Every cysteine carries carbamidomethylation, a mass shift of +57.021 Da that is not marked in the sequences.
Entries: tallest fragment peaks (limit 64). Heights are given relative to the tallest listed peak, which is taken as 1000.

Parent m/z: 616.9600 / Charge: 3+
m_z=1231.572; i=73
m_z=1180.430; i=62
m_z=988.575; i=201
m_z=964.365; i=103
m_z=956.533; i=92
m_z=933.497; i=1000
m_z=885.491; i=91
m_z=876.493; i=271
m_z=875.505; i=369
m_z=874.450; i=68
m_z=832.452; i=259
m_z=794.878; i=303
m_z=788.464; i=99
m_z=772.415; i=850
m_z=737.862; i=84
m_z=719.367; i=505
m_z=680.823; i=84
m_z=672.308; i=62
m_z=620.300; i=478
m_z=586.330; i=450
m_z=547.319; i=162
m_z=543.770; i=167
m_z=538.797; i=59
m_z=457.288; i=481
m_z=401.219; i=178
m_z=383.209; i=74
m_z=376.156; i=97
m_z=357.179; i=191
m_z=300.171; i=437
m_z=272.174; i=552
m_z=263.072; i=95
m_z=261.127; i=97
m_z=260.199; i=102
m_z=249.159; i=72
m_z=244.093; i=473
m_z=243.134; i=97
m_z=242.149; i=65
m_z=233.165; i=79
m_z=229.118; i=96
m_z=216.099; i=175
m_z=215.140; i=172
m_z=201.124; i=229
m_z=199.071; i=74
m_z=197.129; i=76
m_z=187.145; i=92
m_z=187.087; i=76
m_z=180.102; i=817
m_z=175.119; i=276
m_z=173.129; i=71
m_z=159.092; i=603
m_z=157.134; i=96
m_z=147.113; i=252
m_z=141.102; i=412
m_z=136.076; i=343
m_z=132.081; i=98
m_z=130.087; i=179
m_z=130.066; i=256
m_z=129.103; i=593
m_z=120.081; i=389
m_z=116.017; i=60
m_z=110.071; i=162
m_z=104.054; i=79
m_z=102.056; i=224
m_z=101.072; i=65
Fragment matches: 102.056 -> immonium E; 104.054 -> immonium M; 159.092 -> immonium W; 175.119 -> y1+; 197.129 -> b2-CH4SO+; 261.127 -> b2+; 272.174 -> y2+; 376.156 -> b3+; 457.288 -> y4+; 586.330 -> y5+; 672.308 -> y11-NH3++; 680.823 -> y11++; 772.415 -> y6+; 794.878 -> y13++; 885.491 -> y7+; 956.533 -> y8+; 964.365 -> b8+; 1231.572 -> y10+
Shortlist:
* LM[Oxidation]DLEDCALWEGKPR (99%)
Elemental formula: C79H125N21O26S2
Share of listed intensity explained: 31%
Backbone bonds with an ion: 11 of 14
Protein match: MAX gene-associated protein (MGA, Q8IWI9)
Position in protein: 995-1009
Species: Homo sapiens
Neutral mass: 1847.858 Da

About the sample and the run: The sample was obtained from Homo sapiens. Proteolysis: trypsin. The technique used to fragment the peptides was HCD.